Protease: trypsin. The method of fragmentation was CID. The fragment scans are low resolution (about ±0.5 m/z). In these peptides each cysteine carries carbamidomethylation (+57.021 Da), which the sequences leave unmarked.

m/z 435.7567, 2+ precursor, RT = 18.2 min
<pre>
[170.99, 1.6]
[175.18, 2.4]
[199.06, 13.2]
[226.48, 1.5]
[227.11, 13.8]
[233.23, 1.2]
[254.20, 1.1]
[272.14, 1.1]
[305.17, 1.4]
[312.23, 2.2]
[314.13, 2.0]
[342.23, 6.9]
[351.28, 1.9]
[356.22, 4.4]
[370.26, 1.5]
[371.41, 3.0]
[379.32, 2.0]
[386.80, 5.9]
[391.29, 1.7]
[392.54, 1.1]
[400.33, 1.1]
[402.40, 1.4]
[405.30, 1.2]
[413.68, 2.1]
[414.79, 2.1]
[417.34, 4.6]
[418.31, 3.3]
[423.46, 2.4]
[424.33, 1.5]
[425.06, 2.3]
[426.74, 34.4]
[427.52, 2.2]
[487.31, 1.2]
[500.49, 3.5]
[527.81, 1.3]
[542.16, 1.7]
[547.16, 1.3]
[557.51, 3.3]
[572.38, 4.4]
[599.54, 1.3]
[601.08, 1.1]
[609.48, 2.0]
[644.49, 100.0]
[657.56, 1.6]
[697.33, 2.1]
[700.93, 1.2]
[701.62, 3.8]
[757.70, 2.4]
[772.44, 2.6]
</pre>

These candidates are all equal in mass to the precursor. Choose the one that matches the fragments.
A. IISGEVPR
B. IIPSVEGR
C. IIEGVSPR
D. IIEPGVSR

IISGEVPR, option A. b and y ions that find a matching peak: 11 for A, 6 for B, 9 for C and 8 for D.

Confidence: near certain, 99%
Peak labels: 175.18: y1, 426.74: p-H2O++, 557.51: y5, 644.49: y6, 757.70: y7